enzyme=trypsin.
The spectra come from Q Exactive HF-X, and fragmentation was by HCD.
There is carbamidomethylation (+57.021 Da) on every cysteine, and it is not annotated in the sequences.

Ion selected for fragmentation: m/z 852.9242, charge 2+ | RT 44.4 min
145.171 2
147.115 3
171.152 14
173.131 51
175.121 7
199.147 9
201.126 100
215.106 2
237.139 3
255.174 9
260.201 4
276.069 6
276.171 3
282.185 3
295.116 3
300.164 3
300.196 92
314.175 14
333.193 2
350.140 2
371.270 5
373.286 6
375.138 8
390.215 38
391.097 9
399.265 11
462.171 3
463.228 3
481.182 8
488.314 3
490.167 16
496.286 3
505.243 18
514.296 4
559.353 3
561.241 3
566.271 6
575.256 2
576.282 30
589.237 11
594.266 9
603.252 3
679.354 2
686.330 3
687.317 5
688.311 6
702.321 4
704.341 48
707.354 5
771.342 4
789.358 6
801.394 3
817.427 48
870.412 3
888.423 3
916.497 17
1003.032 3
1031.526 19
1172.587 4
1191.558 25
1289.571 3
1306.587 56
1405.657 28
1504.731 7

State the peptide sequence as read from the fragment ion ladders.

The precursor at m/z 852.9242, charge 2+, has a neutral mass of 1703.834 Da.

From a start of water plus a proton (19.018), the y ions read from the C-terminal end:
y1 175.121: +156.103 = R
y2 276.171: +101.050 = T
y3 333.193: +57.022 = G
y4 390.215: +57.022 = G
y5 505.243: +115.028 = D
y6 576.282: +71.039 = A
y7 704.341: +128.059 = Q
y8 817.427: +113.086 = L/I
y9 916.497: +99.070 = V
y10 1031.526: +115.029 = D
y11 1191.558: +160.032 = C(+57.02)
y12 1306.587: +115.029 = D
y13 1405.657: +99.070 = V
y14 1504.731: +99.074 = V
Interval from the last y ion to the full peptide (MH+): 200.11 = possibly L/I + S, or T + V

Reading the b ions from the N-terminus, with a proton (1.007) as the start:
b2 201.126: +200.119 = possibly L/I + S, or T + V
b3 300.196: +99.070 = V
b4 399.265: +99.069 = V
b5 514.296: +115.031 = D
b7 789.358: +275.062 = possibly C(+57.02) + D
b8 888.423: +99.065 = V

The steps fix (200.119 Da)VVDCDVLQADGGTR, where a mass stands for residues that they leave open. Any L could be I.

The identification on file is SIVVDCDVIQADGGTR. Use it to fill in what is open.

200.119 = SI (calculated 200.116)
Peptide mass: 1703.815 Da (calculated).

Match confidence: confident
Matched peaks: 171.152 internal-VV-28; 173.131 a2; 175.121 y1; 199.147 internal-VV; 201.126 b2; 215.106 internal-VD; 276.069 internal-DC; 276.171 y2; 282.185 b3-18; 300.196 b3; 314.175 internal-VVD; 333.193 y3; 371.270 a4; 375.138 internal-VDC; 390.215 y4; 391.097 internal-DCD; 399.265 b4; 490.167 internal-VDCD; 496.286 b5-18; 505.243 y5; 514.296 b5; 576.282 y6; 686.330 y7-18; 687.317 y7-17; 704.341 y7; 771.342 b7-18; 789.358 b7; 817.427 y8; 870.412 b8-18; 888.423 b8; 916.497 y9; 1031.526 y10; 1191.558 y11; 1289.571 y12-17; 1306.587 y12; 1405.657 y13; 1504.731 y14